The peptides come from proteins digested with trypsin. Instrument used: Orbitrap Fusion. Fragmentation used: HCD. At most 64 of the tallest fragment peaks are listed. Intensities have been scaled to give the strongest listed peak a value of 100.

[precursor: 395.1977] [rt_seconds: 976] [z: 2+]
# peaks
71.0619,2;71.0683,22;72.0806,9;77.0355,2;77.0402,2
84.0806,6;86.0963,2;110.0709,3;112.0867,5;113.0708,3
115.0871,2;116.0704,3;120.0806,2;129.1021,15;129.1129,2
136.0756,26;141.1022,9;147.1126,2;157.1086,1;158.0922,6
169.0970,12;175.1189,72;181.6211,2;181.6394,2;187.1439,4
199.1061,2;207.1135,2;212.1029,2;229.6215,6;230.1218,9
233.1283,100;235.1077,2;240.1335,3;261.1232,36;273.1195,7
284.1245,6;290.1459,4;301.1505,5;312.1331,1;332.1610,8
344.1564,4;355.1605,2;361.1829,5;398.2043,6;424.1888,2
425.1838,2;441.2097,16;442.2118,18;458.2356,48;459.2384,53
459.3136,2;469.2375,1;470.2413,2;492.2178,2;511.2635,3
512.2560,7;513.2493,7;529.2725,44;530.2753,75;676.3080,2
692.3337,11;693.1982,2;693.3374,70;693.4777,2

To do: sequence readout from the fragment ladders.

At charge 2+, a precursor m/z of 395.1977 gives a neutral mass of 788.381 Da.

Beginning at water plus a proton (19.018), read the y ions from the C-terminus:
y1 175.1189: +156.1011 = R
y2 290.1459: +115.0270 = D
y3 361.1829: +71.0370 = A
y4 458.2356: +97.0527 = P
y5 529.2725: +71.0369 = A
y6 692.3337: +163.0612 = Y
Last y -> MH+ (whole peptide): 97.05 = P

b ladder, starting at 1.007 for a proton, read from the N-terminus:
b2 261.1232: +260.1159 = a gap that could be L/I + M(+15.99), or P + Y
b3 332.1610: +71.0378 = A

Peptide: PYAPADR | calculated mass: 788.382 Da.

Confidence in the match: very high
Matched peaks:
233.1283  a2
175.1189  y1
458.2356  y4
529.2725  y5
261.1232  b2
136.0756  Imm-Y
441.2097  y4-NH3
169.0970  internal AP
692.3337  y6
141.1022  internal AP-CO
332.1610  b3
273.1195  y2-NH3
284.1245  internal PAD
158.0922  y1-NH3
229.6215  y4 2+
112.0867  Imm-R-NH3
361.1829  y3
290.1459  y2
344.1564  y3-NH3
511.2635  y5-H2O
240.1335  internal APA
355.1605  internal APAD
207.1135  internal YA-CO
129.1129  Imm-R
235.1077  internal YA
157.1086  y1-H2O